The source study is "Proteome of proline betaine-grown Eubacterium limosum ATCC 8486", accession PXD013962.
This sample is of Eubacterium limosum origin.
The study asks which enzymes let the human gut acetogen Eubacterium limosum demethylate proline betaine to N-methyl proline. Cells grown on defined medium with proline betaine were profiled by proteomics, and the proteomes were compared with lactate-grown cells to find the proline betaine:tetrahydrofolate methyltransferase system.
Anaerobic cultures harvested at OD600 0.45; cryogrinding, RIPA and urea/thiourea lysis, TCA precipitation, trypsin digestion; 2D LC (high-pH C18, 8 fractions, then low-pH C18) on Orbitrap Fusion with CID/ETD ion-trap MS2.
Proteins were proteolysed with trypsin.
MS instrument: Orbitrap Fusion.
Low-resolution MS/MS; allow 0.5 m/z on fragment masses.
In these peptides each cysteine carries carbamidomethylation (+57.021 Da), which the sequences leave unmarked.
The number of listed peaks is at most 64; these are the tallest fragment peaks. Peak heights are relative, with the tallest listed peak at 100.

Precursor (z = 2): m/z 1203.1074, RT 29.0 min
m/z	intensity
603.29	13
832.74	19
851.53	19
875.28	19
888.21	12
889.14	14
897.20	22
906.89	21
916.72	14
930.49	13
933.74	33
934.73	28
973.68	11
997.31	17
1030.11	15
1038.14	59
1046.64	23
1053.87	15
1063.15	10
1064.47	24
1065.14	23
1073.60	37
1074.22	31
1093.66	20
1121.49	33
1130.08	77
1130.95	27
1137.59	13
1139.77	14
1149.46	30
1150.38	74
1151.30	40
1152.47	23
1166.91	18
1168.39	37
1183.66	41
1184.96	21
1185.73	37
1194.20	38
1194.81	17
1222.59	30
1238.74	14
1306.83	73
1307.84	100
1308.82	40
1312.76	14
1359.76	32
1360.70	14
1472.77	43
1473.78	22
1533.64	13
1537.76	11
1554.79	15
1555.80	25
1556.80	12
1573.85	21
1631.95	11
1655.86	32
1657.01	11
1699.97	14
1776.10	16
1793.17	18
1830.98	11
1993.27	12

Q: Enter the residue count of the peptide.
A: It contains 21 residues.

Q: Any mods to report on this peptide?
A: Negative.

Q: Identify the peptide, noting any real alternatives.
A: LWLAEHTNQEHITGSLEDAIK (almost certain)

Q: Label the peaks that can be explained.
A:
851.53  b7
897.20  y16 2+
997.31  y18 2+
1038.14  b18 2+
1046.64  y10
1073.60  b19 2+
1093.66  b9
1130.08  b20 2+
1137.59  y20-H2O 2+
1183.66  y11
1194.20  precursor-H2O 2+
1222.59  b10
1312.76  y12
1359.76  b11
1360.70  b11 iso1
1472.77  b12
1473.78  b12 iso1
1537.76  y14-NH3
1554.79  y14
1555.80  b13-H2O
1573.85  b13
1655.86  y15
1657.01  y15 iso1
1830.98  b16

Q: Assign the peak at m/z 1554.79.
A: The annotation at m/z 1554.79 is y14, which stands for the last 14 residues (NQEHITGSLEDAIK), charge 1+.

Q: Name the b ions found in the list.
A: b7, b9, b10, b11, b12, b13, b16, b18, b19 and b20.